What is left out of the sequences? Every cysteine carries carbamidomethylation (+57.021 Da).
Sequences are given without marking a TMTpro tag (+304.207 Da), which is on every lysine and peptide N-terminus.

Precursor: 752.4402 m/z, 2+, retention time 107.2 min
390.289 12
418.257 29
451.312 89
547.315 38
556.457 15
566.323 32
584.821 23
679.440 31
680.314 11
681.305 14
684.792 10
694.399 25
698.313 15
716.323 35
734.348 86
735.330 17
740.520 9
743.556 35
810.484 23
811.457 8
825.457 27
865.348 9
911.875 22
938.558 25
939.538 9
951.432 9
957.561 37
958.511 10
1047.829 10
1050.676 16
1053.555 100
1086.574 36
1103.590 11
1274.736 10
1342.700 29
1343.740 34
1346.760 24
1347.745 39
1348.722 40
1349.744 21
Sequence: LEFMLDK
Certainty: secure, 99%
Modified residues: only the fixed ones; Elemental formula: C57[13C]14H116N10[15N]4O18S; Monoisotopic mass: 1502.8664 Da; Error: -0.4 ppm; Explained intensity: 39%; Source protein: PDZ domain-containing protein 8 (Pdzd8, D3ZXY2); Protein positions: 1034-1040; Taxon: Rattus norvegicus
Fragment assignments: 390.29 a1, 451.31 y1, 679.44 y3, 694.40 b3, 810.48 y4, 825.46 b4, 938.56 b5, 939.54 y5-H2O, 957.56 y5, 1053.56 b6, 1086.57 y6

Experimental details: Taxonomy: Rattus norvegicus. Experimental condition: strain: Sprague Dawley; material: supraoptic nucleus (neuronal cell bodies); group: treatments mixed within TMT plex: control and 48 h water deprivation; fraction: 13. Protein cleavage by trypsin. Instrument and fragmentation method: Orbitrap Fusion Lumos, CID.